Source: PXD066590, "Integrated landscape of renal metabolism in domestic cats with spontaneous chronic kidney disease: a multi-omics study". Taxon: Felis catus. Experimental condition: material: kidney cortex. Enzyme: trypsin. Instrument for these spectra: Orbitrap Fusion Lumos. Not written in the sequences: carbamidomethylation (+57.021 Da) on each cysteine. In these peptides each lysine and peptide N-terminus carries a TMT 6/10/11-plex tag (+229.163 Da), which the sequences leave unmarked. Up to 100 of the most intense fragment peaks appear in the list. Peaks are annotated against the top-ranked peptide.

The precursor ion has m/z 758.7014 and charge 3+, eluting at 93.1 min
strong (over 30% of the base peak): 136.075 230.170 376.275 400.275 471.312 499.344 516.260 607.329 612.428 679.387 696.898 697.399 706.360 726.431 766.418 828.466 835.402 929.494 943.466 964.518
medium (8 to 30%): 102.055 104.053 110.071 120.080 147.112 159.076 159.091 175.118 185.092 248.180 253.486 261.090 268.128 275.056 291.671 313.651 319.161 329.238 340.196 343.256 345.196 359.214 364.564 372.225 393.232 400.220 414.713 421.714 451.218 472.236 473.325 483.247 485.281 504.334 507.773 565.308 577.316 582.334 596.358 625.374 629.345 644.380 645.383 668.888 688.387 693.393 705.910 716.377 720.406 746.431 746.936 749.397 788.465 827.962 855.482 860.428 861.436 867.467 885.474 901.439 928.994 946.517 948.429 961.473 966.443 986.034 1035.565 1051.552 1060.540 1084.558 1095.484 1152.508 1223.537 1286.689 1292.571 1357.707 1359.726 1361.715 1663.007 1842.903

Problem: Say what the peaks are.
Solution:
175.118 → y1
485.281 → y5
582.334 → y6
291.671 → y6²⁺
679.387 → y7
340.196 → y7²⁺
766.418 → y8
867.467 → y9
964.518 → y10
1051.552 → y11
359.214 → b1
577.316 → b3
706.360 → b4
835.402 → b5
966.443 → b6
1095.484 → b7
1152.508 → b8
1223.537 → b9
565.308 → y6-NH3
749.397 → y8-NH3
946.517 → y10-H2O
948.429 → b6-H2O
1292.571 → b10-H2O
102.055 → imm(E)
104.053 → imm(M)
120.080 → imm(F)
230.170 → whole tag

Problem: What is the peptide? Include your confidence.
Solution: EAFEEMEGASPTSPPPGGVR (0.99)

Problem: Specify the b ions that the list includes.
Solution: b1, b3, b4, b5, b6, b7, b8 and b9.

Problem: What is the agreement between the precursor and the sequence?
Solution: Calculation gives m/z 758.7018, hence an error of -0.6 ppm.

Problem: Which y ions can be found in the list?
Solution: y1, y5, y6, y7, y8, y9, y10 and y11.